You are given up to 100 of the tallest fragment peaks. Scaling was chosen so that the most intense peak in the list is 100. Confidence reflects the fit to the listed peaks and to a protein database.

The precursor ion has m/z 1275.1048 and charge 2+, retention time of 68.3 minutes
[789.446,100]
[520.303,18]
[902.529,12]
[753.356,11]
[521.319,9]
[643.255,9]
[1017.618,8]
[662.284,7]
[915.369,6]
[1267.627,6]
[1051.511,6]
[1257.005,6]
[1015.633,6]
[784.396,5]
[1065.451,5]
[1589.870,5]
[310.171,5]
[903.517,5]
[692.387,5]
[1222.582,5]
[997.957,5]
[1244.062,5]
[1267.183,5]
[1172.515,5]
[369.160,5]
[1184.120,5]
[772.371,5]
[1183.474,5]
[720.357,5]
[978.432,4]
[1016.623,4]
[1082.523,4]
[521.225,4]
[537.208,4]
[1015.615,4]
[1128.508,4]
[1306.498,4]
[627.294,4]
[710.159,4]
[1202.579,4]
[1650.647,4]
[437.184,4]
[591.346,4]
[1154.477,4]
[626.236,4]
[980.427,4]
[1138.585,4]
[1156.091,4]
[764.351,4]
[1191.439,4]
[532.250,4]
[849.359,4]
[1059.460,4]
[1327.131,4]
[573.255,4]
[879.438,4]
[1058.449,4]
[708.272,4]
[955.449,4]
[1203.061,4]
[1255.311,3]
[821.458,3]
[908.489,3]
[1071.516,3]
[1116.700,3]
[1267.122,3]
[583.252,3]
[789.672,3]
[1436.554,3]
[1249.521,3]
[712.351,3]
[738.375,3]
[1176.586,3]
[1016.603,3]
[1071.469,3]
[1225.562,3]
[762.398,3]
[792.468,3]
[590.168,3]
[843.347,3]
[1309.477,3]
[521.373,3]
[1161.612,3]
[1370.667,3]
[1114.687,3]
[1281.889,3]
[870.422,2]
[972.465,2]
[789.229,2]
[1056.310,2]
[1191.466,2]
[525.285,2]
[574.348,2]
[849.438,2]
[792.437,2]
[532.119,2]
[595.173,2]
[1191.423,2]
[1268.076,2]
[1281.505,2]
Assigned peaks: [(310.171, "y2"), (520.303, "y4"), (591.346, "y5"), (692.387, "y6"), (789.446, "y7"), (902.529, "y8"), (1015.615, "y9"), (1114.687, "y10"), (1191.466, "b10"), (1306.498, "b11"), (1071.516, "y19-NH3 2+"), (1016.623, "y9 iso1")]
Peptide: M[Oxidation]ENQSENNDIDEVIIPTAPLYK
Probability correct: 90%
Formula: C109H173N27O41S; Error: -2.1 ppm; Matched intensity: 32%; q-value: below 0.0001; Source protein: Tumor susceptibility gene 101 protein (TSG101, Q99816); Protein positions: 305-326; Observed mass: 2548.195 Da; Residues whose order the peaks leave open: M1-I10, P19-L20, Y21-K22

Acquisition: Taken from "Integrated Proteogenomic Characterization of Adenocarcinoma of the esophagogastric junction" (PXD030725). Source organism: Homo sapiens. Sample details: material: esophagogastric junction tissue. Enzymatic digestion was performed using trypsin. Note that the instrument was autoflex.